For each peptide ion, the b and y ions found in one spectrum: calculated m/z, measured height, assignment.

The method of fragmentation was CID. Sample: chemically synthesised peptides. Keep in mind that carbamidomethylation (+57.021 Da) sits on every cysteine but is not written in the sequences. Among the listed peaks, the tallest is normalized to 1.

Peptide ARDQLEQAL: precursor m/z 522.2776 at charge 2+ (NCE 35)
203.139: 0.081 y2
228.146: 0.012 b2
236.119: 0.001 b4++
331.198: 0.074 y3
343.172: 0.006 b3
357.182: 0.011 b6++
421.212: 0.071 b7++
456.730: 1.000 b8++
460.240: 0.055 y4
471.231: 0.021 b4
573.324: 0.010 y5
584.315: 0.105 b5
701.383: 0.001 y6
713.358: 0.161 b6
816.410: 0.021 y7
841.416: 0.207 b7
912.453: 0.088 b8

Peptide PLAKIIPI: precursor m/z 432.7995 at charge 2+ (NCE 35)
132.102: 0.002 y1
211.144: 0.113 b2
229.155: 0.901 y2
262.184: 0.002 b5++
282.181: 0.033 b3
292.213: 0.001 y5++
318.726: 0.013 b6++
342.239: 0.037 y3
367.252: 0.224 b7++
384.273: 0.004 y7++
410.276: 0.328 b4
455.323: 0.002 y4
523.360: 0.065 b5
583.418: 0.026 y5
636.444: 1.000 b6
654.455: 0.384 y6
733.497: 0.007 b7
767.539: 0.060 y7

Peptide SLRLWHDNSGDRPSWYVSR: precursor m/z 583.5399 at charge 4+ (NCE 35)
175.119: 0.011 y1
179.116: 0.001 b3++
181.113: 0.004 y3++
201.123: 0.013 b2
262.151: 0.019 y2
265.154: 0.001 b6+++
303.496: 0.008 b7+++
328.698: 0.005 b5++
341.510: 0.008 b8+++
355.685: 0.007 y5++
357.224: 0.055 b3
361.219: 0.074 y3
370.521: 0.005 b9+++
389.196: 0.011 y9+++
397.227: 0.302 b6++
399.201: 0.009 y6++
408.204: 0.008 y10+++
437.214: 0.025 y11+++
447.727: 0.019 y7++
454.741: 0.380 b7++
470.309: 0.074 b4
475.229: 0.012 y12+++
479.904: 0.090 b12+++
511.762: 0.214 b8++
512.255: 0.214 b13+++
513.571: 0.021 y13+++
524.283: 0.098 y4
525.778: 0.218 y8++
541.266: 0.047 b14+++
555.278: 0.136 b9++
559.257: 0.276 y14+++
583.291: 0.002 y9++
603.292: 0.043 b15+++
611.802: 0.273 y10++
621.284: 0.044 y15+++
641.302: 0.070 b11++
655.318: 0.471 y11++
656.388: 0.289 b5
657.647: 0.142 b16+++
658.978: 0.058 y16+++
690.670: 0.030 b17+++
710.362: 0.048 y5
711.012: 0.147 y17+++
712.339: 0.957 y12++
719.353: 0.049 b12++
719.680: 0.049 b18+++
748.707: 0.035 y18+++
769.853: 1.000 y13++
793.447: 0.068 b6
797.394: 0.021 y6
811.395: 0.021 b14++
894.447: 0.078 y7
904.435: 0.032 b15++
908.474: 0.017 b7
985.966: 0.027 b16++
1022.517: 0.005 b8
1035.501: 0.007 b17++
1050.548: 0.005 y8
1109.549: 0.002 b9
1222.596: 0.001 y10
1281.597: 0.003 b11

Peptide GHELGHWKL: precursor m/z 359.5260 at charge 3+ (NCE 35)
132.102: 0.232 y1
195.088: 1.000 b2
219.111: 0.020 b4++
247.622: 0.006 b5++
260.197: 0.090 y2
292.171: 0.342 y4++
316.151: 0.733 b6++
320.682: 0.190 y5++
324.130: 0.251 b3
377.224: 0.430 y6++
409.191: 0.183 b7++
437.214: 0.135 b4
441.745: 0.908 y7++
446.276: 0.557 y3
473.238: 0.828 b8++
494.236: 0.229 b5
510.275: 0.056 y8++
583.335: 0.034 y4
631.295: 0.114 b6
640.357: 0.146 y5
753.441: 0.012 y6
817.374: 0.028 b7

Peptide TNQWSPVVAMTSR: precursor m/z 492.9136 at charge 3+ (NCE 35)
175.119: 0.107 y1
182.103: 0.009 y3++
216.098: 0.123 b2
247.623: 0.044 y4++
262.151: 0.161 y2
283.142: 0.133 y5++
332.676: 0.604 y6++
344.156: 0.193 b3
363.199: 0.449 y3
382.210: 0.044 y7++
430.737: 0.204 y8++
474.253: 0.466 y9++
530.236: 0.347 b4
565.276: 0.806 y5
567.292: 0.173 y10++
617.268: 0.281 b5
631.322: 0.164 y11++
664.345: 0.533 y6
688.343: 0.259 y12++
714.321: 0.265 b6
763.413: 0.027 y7
813.389: 1.000 b7
860.466: 0.016 y8
912.457: 0.238 b8
983.495: 0.115 b9
1114.535: 0.003 b10

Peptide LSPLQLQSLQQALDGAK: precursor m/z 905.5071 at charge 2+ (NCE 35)
275.171: 0.027 y3
298.176: 0.006 b3
390.198: 0.180 y4
411.260: 0.009 b4
472.264: 0.002 y9++
503.282: 0.070 y5
539.319: 0.032 b5
574.320: 0.071 y6
636.351: 0.008 y12++
652.403: 0.048 b6
700.381: 0.014 y13++
702.378: 0.091 y7
780.461: 0.088 b7
805.449: 1.000 y15++
830.437: 0.136 y8
848.965: 0.060 y16++
867.493: 0.028 b8
943.521: 0.053 y9
980.578: 0.051 b9
1030.553: 0.189 y10
1108.636: 0.065 b10
1158.611: 0.108 y11
1236.695: 0.052 b11
1271.695: 0.101 y12
1307.732: 0.061 b12
1399.754: 0.039 y13
1420.816: 0.152 b13
1512.838: 0.004 y14
1535.843: 0.050 b14
1592.864: 0.009 b15
1609.891: 0.005 y15
1663.901: 0.020 b16

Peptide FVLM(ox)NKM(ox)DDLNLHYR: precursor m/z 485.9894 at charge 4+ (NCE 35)
159.085: 0.002 y3+++
169.595: 0.004 y2++
175.119: 0.025 y1
196.780: 0.001 y4+++
238.124: 0.052 y3++
247.144: 1.000 b2
272.489: 0.006 y6+++
294.666: 0.059 y4++
338.182: 0.104 y2
349.174: 0.004 y8+++
351.688: 0.051 y5++
360.228: 0.053 b3
375.204: 0.034 b6++
398.185: 0.083 y9+++
408.230: 0.525 y6++
440.884: 0.147 y10+++
465.743: 0.270 y7++
475.241: 0.245 y3
478.898: 0.103 y11+++
507.264: 0.077 b4
523.257: 0.263 y8++
527.910: 0.452 y12+++
535.258: 0.008 b13+++
588.325: 0.121 y4
589.613: 0.043 b14+++
596.774: 0.273 y9++
620.291: 0.041 b10++
621.307: 0.029 b5
660.822: 0.032 y10++
677.312: 0.068 b11++
702.368: 0.116 y5
717.843: 0.077 y11++
733.855: 0.019 b12++
749.401: 0.051 b6
791.361: 0.029 y12++
802.384: 0.005 b13++
815.452: 0.019 y6
896.437: 0.002 b7
897.437: 0.001 y14++
930.479: 0.008 y7
1011.464: 0.002 b8
1045.506: 0.002 y8
1126.491: 0.001 b9
1192.542: 0.001 y9
1320.636: 0.001 y10

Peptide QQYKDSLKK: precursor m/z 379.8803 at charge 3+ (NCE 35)
138.108: 0.132 y2++
147.113: 0.266 y1
194.650: 1.000 y3++
238.166: 0.067 y4++
257.124: 0.098 b2
275.208: 0.269 y2
295.679: 0.129 y5++
332.158: 0.097 b5++
388.292: 0.243 y3
420.188: 0.041 b3
432.217: 0.116 b7++
441.258: 0.204 y7++
475.324: 0.141 y4
505.287: 0.604 y8++
548.283: 0.014 b4
590.351: 0.031 y5
663.310: 0.014 b5
718.446: 0.006 y6
750.342: 0.398 b6
863.426: 0.134 b7